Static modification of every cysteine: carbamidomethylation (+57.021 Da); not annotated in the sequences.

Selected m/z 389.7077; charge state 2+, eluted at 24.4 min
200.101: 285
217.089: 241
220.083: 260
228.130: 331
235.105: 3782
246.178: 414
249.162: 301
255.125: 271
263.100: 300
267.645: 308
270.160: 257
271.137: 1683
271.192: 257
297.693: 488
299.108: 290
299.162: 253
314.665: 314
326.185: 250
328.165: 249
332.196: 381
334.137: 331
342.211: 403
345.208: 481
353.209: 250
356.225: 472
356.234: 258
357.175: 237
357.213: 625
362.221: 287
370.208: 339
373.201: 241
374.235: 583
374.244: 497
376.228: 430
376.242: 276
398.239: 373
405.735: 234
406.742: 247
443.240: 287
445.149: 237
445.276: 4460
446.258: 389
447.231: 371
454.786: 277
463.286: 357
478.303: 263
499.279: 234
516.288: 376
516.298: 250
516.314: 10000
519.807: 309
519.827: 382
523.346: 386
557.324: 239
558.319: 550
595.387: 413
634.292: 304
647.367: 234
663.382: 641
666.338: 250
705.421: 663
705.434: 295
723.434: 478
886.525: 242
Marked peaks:
m/z 246.178: y2
m/z 374.244: y3
m/z 445.276: y4
m/z 516.314: y5
m/z 663.382: y6
m/z 332.196: y6++
m/z 263.100: b2
m/z 334.137: b3
m/z 357.213: y3-NH3
m/z 499.279: y5-NH3
m/z 235.105: a2
m/z 200.101: internal-AQ
m/z 271.137: internal-AAQ
m/z 370.208: internal-AAQV
Peptide matches:
#1 DFAAQVK, fairly confident, 95%
Modifications: none
Monoisotopic mass: 777.4021 Da
Precursor error: -1.6 ppm
Share of listed intensity explained: 59%
Cleavages seen: 5 of 6
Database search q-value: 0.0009
From protein: Uncharacterized protein (NEF87_002526, A0ABY6HRV2)
Location: 95-101
Neutral mass: 777.401 Da
Residues whose order the peaks leave open: V6-K7

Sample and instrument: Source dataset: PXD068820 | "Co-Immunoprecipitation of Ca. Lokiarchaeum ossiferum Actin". The biological material was derived from Candidatus Lokiarchaeum ossiferum. Sample details: material: formaldehyde-crosslinked cell lysate; treatment: IgG beads (control); extract: immunoprecipitation, on-bead digest. Protein digestion was performed with trypsin. The mass spectrometer was timsTOF HT.